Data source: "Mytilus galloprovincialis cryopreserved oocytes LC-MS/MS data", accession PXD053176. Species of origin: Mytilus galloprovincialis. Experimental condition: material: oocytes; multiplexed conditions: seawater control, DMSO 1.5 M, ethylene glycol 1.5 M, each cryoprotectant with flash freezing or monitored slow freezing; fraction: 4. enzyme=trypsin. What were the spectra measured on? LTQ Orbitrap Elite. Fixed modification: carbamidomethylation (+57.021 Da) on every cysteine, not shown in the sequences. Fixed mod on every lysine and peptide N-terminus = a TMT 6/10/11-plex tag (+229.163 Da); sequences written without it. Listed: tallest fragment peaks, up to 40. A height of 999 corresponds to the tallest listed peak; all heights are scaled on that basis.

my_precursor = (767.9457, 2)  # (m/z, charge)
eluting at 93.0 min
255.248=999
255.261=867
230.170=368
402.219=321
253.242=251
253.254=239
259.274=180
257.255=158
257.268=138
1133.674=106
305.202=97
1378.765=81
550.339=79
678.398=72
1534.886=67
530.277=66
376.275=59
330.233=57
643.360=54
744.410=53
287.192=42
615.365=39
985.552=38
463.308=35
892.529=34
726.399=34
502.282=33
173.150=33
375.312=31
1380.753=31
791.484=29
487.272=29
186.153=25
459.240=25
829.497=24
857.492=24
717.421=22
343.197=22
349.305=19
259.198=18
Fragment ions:
y1 376.275
y2 463.308
y3 550.339
y4 678.398
y5 791.484
y6 892.529
y9 1133.674
b1 287.192
b2 402.219
b3 459.240
b4 530.277
b5 643.360
b6 744.410
b7 857.492
b8 985.552
b6-H2O 726.399
a1 259.198
a4 502.282
a5 615.365
a7 829.497
precursor 1534.886
internal TLQ 343.197
intact tag 230.170
First choice: GN[+0.9840]GALTLQSSK
Probability correct: 99%
Share of listed intensity explained: 33%
Bond coverage: 10 of 10
From protein: Profilin (MGAL_10B003541, A0A8B6DWF4)
Protein positions: 110-120
Organism: Mytilus galloprovincialis
Neutral mass: 1533.877 Da
Residues whose order the peaks leave open: none